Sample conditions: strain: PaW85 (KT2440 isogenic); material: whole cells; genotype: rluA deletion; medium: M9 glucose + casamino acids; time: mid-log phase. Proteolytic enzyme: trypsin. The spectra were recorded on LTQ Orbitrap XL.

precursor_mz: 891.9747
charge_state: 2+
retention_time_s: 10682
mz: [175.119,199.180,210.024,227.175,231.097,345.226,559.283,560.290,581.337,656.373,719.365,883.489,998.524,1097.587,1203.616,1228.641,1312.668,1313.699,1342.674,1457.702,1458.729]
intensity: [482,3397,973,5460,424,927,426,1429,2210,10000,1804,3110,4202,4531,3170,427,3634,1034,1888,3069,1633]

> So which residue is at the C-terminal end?
It is arginine (R).

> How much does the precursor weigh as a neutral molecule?
With 1.00728 as the proton mass, (m/z − 1.00728) × 2 = 1781.935 Da.

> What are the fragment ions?
175.12: y1
345.23: y3
656.37: y6
883.49: y8
998.52: y9
1097.59: y10
1228.64: y11
1342.67: y13
1457.70: y14
227.18: b2
199.18: a2

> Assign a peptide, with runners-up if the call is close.
LLVDGGMVDNIPVDVAR
Reliability: 99%
Other candidates: none found

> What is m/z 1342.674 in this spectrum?
m/z 1342.674 is identified as y13, representing the last 13 residues (GGMVDNIPVDVAR), charge 1+.